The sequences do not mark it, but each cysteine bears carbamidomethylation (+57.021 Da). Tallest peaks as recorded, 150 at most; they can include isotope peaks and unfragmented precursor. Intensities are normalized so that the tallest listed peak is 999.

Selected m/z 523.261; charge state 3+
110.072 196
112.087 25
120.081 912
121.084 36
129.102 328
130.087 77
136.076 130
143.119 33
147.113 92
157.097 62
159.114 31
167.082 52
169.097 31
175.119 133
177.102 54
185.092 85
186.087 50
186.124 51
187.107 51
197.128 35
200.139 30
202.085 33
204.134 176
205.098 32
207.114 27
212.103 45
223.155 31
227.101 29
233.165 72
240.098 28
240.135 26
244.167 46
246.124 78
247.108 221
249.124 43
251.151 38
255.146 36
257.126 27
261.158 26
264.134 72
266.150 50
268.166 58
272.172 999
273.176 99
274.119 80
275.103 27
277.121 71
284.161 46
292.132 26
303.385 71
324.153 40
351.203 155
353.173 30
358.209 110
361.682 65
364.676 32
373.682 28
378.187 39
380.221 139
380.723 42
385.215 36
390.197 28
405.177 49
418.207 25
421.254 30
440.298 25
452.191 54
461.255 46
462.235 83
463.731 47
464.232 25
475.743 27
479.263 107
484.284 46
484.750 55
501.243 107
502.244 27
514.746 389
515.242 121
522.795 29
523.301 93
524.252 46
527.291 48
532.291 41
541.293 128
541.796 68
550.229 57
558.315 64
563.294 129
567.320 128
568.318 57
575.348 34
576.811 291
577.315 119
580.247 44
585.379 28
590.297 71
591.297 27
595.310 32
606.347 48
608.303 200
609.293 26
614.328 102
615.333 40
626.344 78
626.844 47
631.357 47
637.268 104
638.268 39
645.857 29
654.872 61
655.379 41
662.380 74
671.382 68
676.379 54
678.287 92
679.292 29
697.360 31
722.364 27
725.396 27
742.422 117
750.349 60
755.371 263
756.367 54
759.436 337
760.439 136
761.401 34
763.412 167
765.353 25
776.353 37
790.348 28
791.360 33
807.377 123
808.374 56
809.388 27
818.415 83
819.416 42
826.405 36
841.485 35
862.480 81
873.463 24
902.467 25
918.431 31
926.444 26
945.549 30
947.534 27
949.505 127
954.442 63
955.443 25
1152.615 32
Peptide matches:
1) ANEHQGIGFLNDPR, 99%
PTMs: none
Chemical formula: C67H102N22O22
Calculated mass: 1566.7539 Da
Intensity explained: 29%
Bonds covered: 10 of 13
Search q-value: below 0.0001
Species: Homo sapiens
Precursor neutral mass: 1566.761 Da
Residues whose order the peaks leave open: A1-N2, E3-H4, N11-D12
Peak labels: 175.12 y1, 272.17 y2, 501.24 y4, 614.33 y5, 761.40 y6, 818.42 y7, 186.09 b2, 452.19 b4, 580.25 b5, 637.27 b6, 750.35 b7, 807.38 b8, 954.44 b9, 255.15 y2-NH3, 790.35 b8-NH3, 926.44 a9, 110.07 imm(H), 112.09 imm(R-NH3), 120.08 imm(F), 121.08 imm(F) iso1, 273.18 y2 iso1, 502.24 y4 iso1, 615.33 y5 iso1, 638.27 b6 iso1, 808.37 b8 iso1, 819.42 y7 iso1, 955.44 b9 iso1

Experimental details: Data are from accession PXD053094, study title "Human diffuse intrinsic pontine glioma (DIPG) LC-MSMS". Taxonomy: Homo sapiens. Proteins were subjected to digestion with trypsin. Instrument used: Q Exactive HF. Fragmentation used: HCD.